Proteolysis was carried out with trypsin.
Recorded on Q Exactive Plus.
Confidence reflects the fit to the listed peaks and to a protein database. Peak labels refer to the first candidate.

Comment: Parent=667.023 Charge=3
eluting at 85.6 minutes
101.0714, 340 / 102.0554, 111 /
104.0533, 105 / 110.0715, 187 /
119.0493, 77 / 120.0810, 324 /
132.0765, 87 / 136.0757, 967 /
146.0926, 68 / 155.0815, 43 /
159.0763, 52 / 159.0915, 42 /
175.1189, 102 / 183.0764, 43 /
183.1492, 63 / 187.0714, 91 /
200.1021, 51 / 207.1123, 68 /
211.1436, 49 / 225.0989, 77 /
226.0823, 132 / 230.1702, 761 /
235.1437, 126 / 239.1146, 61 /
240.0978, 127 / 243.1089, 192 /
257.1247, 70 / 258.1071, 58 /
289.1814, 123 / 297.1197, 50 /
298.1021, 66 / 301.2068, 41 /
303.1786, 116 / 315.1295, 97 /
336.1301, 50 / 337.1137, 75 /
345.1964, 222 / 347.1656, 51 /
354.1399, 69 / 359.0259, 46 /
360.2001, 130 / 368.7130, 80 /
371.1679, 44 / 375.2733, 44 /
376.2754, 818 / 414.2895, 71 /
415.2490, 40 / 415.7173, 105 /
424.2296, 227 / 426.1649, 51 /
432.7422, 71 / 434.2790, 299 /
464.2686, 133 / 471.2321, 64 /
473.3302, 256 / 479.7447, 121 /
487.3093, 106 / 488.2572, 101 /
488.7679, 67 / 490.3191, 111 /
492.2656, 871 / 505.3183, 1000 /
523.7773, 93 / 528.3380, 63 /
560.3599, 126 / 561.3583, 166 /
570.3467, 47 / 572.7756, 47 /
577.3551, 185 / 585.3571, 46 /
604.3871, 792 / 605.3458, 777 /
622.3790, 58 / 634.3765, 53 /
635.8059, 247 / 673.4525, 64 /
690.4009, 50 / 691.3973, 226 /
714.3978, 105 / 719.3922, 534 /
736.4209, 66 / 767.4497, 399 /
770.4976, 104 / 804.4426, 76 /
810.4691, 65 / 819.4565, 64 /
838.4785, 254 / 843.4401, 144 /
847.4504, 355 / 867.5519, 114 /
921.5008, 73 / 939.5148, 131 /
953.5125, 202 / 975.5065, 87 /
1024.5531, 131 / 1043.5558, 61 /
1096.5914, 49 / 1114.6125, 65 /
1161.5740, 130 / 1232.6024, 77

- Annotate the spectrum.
  y1 at 376.2754; y2 at 505.3183; y3 at 604.3871; y4 at 767.4497; y5 at 838.4785; y6 at 953.5125; y7 at 1024.5531; b1 at 345.1964; b2 at 492.2656; b3 at 605.3458; b4 at 719.3922; b5 at 847.4504; b6 at 975.5065; b8 at 1161.5740; b9 at 1232.6024; y2-H2O at 487.3093; a2 at 464.2686; a3 at 577.3551; a5 at 819.4565; int(AD-CO) at 159.0763; int(AD) at 187.0714; int(QA) at 200.1021; int(NQ) at 243.1089; int(QQ) at 257.1247; int(ADA) at 258.1071; int(QAD) at 315.1295; int(NQQ) at 371.1679; imm Q at 101.0714; imm E at 102.0554; imm F at 120.0810; imm Y at 136.0757; whole tag at 230.1702

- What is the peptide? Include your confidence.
  1. [TMT6plex]-DFINQQADAYVEK[TMT6plex] (high)
Probably mixed in: [TMT6plex]-ALYGGFTMQNEANK[TMT6plex] (3+), giving b2 at 414.2895; y2 at 490.3191; y3 at 561.3583; b4 at 634.3765; y4 at 690.4009; b5 at 691.3973; y5 at 804.4426; b7 at 939.5148